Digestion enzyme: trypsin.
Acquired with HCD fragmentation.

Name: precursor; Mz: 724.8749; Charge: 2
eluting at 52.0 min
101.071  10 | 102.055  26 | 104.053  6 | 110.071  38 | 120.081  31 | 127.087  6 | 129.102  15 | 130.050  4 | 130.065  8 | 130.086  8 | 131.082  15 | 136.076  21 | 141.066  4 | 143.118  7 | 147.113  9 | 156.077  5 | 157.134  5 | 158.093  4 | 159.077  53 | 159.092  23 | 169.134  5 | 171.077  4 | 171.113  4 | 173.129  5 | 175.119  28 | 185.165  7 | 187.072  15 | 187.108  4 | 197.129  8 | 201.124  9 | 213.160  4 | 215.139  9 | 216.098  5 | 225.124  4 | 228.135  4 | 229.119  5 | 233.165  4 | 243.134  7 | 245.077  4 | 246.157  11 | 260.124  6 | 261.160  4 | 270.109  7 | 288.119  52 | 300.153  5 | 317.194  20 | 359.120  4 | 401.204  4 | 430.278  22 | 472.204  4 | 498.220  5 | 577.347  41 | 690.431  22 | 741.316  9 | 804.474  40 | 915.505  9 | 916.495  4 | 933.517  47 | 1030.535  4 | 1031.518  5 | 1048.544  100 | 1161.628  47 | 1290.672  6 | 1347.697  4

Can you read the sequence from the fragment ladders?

Precursor (2+) at m/z 724.8749: neutral mass 1447.735 Da.

y ions, from the C-terminus, starting at water plus a proton (19.018):
y1 175.119: +156.101 = R
y2 246.157: +71.038 = A
y3 317.194: +71.037 = A
y4 430.278: +113.084 = L/I
y5 577.347: +147.069 = F
y6 690.431: +113.084 = L/I
y7 804.474: +114.043 = N
y8 933.517: +129.043 = E
y9 1048.544: +115.027 = D
y10 1161.628: +113.084 = L/I
y11 1290.672: +129.044 = E
y12 1347.697: +57.025 = G
The last y ion falls 101.05 short of MH+, which corresponds to T

b ions read from the N-terminal end; the starting point is a proton (1.007):
b2 159.077: +158.070 = a gap that may be A + S, or G + T (this step gives no order)
b3 288.119: +129.042 = E
b4 401.204: +113.085 = L/I

Match: TGELDENLFLAAR, calculated mass 1447.731 Da. The ladders do not distinguish L from I.

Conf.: firm
Ions assigned: y1 = 175.12; y2 = 246.16; y3 = 317.19; y4 = 430.28; y5 = 577.35; y6 = 690.43; y7 = 804.47; y8 = 933.52; y9 = 1048.54; y10 = 1161.63; y11 = 1290.67; y12 = 1347.70; b2 = 159.08; b3 = 288.12; b4 = 401.20; y1-NH3 = 158.09; y8-H2O = 915.51; y8-NH3 = 916.50; y9-H2O = 1030.54; y9-NH3 = 1031.52; b2-H2O = 141.07; b3-H2O = 270.11; b5-H2O = 498.22; a2 = 131.08; a3 = 260.12; GE internal = 187.07; LD-CO internal = 201.12; EL-CO internal = 215.14; EL-H2O internal = 225.12; NL internal = 228.14; LD internal = 229.12; LF-CO internal = 233.17; EL internal = 243.13; DE internal = 245.08; LF internal = 261.16; DEN internal = 359.12; LDEN internal = 472.20; immonium E = 102.06; immonium F = 120.08